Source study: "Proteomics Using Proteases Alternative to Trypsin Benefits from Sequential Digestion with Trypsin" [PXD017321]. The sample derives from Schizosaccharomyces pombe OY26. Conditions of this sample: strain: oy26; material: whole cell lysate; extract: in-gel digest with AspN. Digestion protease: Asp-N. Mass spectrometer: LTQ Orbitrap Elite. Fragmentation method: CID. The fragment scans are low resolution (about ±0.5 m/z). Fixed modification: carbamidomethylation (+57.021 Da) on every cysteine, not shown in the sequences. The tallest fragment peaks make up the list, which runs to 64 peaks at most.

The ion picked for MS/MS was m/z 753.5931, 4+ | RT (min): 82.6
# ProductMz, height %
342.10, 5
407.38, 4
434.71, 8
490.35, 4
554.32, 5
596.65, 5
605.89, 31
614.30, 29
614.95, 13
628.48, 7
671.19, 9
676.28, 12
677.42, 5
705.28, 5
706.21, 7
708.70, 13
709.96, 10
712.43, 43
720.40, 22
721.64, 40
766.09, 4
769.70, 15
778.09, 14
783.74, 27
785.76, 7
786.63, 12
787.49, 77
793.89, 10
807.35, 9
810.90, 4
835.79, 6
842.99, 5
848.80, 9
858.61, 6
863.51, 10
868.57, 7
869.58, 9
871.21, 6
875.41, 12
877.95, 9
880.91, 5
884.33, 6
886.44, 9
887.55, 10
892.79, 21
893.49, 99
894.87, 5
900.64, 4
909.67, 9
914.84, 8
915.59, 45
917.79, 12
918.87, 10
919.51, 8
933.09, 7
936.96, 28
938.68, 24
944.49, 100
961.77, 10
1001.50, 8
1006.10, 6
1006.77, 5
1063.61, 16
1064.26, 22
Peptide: DKYPSSVRPFYTMPDPEDPRYSNSY, 0.99
Elemental formula: C135H191N33O44S
Share of listed intensity explained: 33%
Source protein: Aspartate--tRNA ligase, cytoplasmic (dps1, O74407)
Observed mass: 3010.343 Da
Annotation: {"886.44": "y7", "1001.50": "y8", "614.30": "y10^2", "720.40": "y12^2", "785.76": "y13^2", "407.38": "b3", "721.64": "b12^2", "892.79": "b15^2", "1006.10": "b17^2", "1063.61": "b18^2", "793.89": "b20^3", "944.49": "b24^3", "712.43": "b12-H2O^2", "778.09": "b13-H2O^2", "671.19": "b17^3 or b11^2"}